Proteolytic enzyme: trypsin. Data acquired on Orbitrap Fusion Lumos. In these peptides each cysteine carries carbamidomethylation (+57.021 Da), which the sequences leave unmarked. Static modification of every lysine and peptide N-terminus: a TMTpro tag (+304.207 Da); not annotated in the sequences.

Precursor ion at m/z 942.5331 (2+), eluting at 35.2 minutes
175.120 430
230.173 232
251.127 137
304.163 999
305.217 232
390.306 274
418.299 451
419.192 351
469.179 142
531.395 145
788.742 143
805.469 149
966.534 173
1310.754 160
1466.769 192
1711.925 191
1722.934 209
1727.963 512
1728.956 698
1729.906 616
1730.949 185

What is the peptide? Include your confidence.
IICNLKDDER (0.99)

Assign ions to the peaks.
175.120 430 y1
230.173 232 ?
251.127 137 ?
304.163 999 y2
305.217 232 intact tag
390.306 274 a1
418.299 451 b1
419.192 351 y3
469.179 142 ?
531.395 145 b2
788.742 143 ?
805.469 149 b4
966.534 173 y5
1310.754 160 ?
1466.769 192 y9
1711.925 191 ?
1722.934 209 ?
1727.963 512 ?
1728.956 698 ?
1729.906 616 ?
1730.949 185 ?

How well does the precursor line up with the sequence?
Calculation gives m/z 942.5289, hence an error of +4.5 ppm.

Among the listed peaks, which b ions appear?
b1, b2 and b4.

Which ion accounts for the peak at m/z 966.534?
mz=966.534; ion=y5; description=the last 5 residues (KDDER), charge 1+

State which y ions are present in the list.
y1, y2, y3, y5 and y9.